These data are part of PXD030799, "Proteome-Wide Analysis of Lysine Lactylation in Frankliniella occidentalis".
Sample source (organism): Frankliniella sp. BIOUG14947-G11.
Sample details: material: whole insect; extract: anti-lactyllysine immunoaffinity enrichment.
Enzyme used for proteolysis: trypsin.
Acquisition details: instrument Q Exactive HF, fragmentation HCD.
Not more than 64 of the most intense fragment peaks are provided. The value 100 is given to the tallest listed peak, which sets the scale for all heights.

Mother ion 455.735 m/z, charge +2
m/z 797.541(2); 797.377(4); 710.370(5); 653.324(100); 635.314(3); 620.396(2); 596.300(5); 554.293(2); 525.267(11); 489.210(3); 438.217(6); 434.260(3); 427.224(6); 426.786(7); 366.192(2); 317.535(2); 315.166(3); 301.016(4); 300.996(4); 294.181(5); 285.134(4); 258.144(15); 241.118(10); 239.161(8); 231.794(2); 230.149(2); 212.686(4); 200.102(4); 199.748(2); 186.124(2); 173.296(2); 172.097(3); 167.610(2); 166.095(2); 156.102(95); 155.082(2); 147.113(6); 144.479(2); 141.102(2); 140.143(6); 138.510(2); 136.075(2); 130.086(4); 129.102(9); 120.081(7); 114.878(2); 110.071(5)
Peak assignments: 147.113 [y1], 294.181 [y2], 525.267 [y5], 596.300 [y6], 653.324 [y7], 427.224 [y8++], 258.144 [b2], 315.166 [b3], 129.102 [y1-H2O], 130.086 [y1-NH3], 635.314 [y7-H2O], 241.118 [b2-NH3], 230.149 [a2], 120.081 [imm. F]
Putative peptide: GK[Lactyl]GASGSFK (fairly confident, 90%)
Mods: lactylation on K2 | Theoretical neutral mass: 909.4556 Da | Cleavages seen: 6 of 8 | Observed mass: 909.455 Da | Residues whose order the peaks leave open: S5-S7